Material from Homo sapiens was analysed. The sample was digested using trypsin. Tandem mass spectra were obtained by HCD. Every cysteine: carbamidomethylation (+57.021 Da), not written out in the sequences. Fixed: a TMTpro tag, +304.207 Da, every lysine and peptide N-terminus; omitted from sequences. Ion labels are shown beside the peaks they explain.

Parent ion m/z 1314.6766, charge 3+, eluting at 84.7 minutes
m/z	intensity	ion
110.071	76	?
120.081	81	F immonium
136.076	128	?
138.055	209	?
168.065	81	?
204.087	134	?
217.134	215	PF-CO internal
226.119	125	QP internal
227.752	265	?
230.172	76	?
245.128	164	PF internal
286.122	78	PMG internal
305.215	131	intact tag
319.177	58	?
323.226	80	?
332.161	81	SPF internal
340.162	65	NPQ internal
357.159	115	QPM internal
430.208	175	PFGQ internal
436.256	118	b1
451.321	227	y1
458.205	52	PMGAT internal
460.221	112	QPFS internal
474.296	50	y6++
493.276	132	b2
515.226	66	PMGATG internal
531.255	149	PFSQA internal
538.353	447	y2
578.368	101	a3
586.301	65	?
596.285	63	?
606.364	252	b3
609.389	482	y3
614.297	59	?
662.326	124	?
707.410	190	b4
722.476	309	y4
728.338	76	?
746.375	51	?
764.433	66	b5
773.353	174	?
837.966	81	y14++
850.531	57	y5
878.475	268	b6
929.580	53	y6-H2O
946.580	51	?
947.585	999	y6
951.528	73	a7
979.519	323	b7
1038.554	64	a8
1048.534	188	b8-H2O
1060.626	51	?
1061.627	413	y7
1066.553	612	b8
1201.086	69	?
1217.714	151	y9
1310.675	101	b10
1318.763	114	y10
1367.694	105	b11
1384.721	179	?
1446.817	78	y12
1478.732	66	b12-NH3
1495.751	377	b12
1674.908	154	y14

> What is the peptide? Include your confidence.
MGITGNTSPFGQPFSQAGGQPMGATGVNPQLASK, secure

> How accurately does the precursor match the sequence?
The error is +0.5 ppm relative to the theoretical m/z of 1314.6760.

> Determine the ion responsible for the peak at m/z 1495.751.
Peak at m/z 1495.751, assigned b12: the first 12 residues (MGITGNTSPFGQ), charge 1+.